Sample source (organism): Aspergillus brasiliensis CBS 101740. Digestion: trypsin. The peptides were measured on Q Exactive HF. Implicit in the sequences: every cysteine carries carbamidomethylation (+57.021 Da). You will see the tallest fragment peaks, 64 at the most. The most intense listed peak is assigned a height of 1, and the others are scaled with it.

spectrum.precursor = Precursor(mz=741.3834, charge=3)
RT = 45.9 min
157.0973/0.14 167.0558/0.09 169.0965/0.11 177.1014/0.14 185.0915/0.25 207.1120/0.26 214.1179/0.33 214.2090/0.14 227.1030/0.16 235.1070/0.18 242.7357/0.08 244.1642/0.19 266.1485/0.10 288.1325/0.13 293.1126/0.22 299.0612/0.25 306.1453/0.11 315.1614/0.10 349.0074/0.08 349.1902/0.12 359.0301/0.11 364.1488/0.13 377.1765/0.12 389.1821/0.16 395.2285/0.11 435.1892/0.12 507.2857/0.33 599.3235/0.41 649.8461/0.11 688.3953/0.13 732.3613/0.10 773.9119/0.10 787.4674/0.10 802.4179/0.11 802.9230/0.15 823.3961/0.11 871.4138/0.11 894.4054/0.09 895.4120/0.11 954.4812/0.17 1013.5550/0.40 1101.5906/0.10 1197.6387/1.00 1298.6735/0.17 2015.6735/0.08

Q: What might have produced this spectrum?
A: AAAYEIGFTTPSPEVSQTKPK
Confidence in the match: almost certain, 99%

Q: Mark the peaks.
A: int. PS-28 (157.0973); int. PS (185.0915); int. AY-28 (207.1120); b(3) (214.1179); int. PE (227.1030); int. AY (235.1070); y(2) (244.1642); int. YE (293.1126); int. AAY (306.1453); int. AYE (364.1488); b(4) (377.1765); y(9)^2 (507.2857); y(11)^2 (599.3235); y(12)^2 (649.8461); y(6) (688.3953); y(14)^2 (773.9119); y(7) (787.4674); y(15)^2 (802.4179); y(15)^2+i (802.9230); b(8) (823.3961); y(9) (1013.5550); y(11) (1197.6387); y(12) (1298.6735)

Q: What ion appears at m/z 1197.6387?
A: Ion: y(11). m/z: 1197.6387. Corresponds to the last 11 residues (PSPEVSQTKPK), charge 1+.

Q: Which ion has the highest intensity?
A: mz=1197.6387; ion=y(11); description=the last 11 residues (PSPEVSQTKPK), charge 1+

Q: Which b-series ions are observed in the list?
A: b3, b4 and b8.